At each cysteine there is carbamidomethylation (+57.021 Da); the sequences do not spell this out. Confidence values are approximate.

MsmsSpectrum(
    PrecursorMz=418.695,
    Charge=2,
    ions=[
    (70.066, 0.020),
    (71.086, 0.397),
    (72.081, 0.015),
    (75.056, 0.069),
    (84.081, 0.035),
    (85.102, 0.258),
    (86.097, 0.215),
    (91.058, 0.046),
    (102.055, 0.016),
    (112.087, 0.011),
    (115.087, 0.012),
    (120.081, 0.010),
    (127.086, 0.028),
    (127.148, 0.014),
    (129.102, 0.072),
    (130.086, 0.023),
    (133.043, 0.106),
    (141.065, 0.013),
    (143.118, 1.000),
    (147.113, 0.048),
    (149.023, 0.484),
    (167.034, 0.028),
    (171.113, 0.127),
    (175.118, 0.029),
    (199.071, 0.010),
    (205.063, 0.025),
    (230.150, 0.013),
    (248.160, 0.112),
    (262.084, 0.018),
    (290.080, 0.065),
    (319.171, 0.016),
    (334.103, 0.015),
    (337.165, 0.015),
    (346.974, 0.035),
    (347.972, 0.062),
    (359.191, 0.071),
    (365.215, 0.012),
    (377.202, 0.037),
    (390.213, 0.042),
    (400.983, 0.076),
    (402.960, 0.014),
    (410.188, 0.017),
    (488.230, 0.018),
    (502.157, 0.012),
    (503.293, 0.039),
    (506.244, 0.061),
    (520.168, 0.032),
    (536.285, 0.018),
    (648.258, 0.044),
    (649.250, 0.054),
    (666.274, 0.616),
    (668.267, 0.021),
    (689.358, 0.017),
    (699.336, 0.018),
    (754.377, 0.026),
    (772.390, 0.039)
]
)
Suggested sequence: GICEETK
Conf.: 99%
Modified residues: only the fixed ones
Elemental formula: C33H57N9O14S
Theoretical neutral mass: 835.3746 Da
Share of listed intensity explained: 58%
Protein match: Polyribonucleotide nucleotidyltransferase (pnp, Q9HV59)
Species: Pseudomonas aeruginosa
Observed mass: 835.375 Da
Order not fixed by the main ion series: G1-I2
Fragment matches: 84.081 imm K-17 | 86.097 imm L/I | 102.055 imm E | 129.102 y1-18 | 130.086 y1-17 | 133.043 imm C(cam) | 143.118 a2 | 147.113 y1 | 171.113 b2 | 230.150 y2-18 | 248.160 y2 | 262.084 int. CE-28 | 290.080 int. CE | 359.191 y3-18 | 377.202 y3 | 488.230 y4-18 | 506.244 y4 | 520.168 int. CEET | 649.250 y5-17 | 666.274 y5

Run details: Sample from Pseudomonas aeruginosa BWHPSA046. The sample: strain: PAO1; material: total cell lysate; extract: streptavidin enrichment of desthiobiotin-clicked proteins. Enzyme: trypsin. Instrument for these spectra: Q Exactive Plus. The peak lists were processed by MaxQuant, which moves fragments of known charge to their 1+ m/z.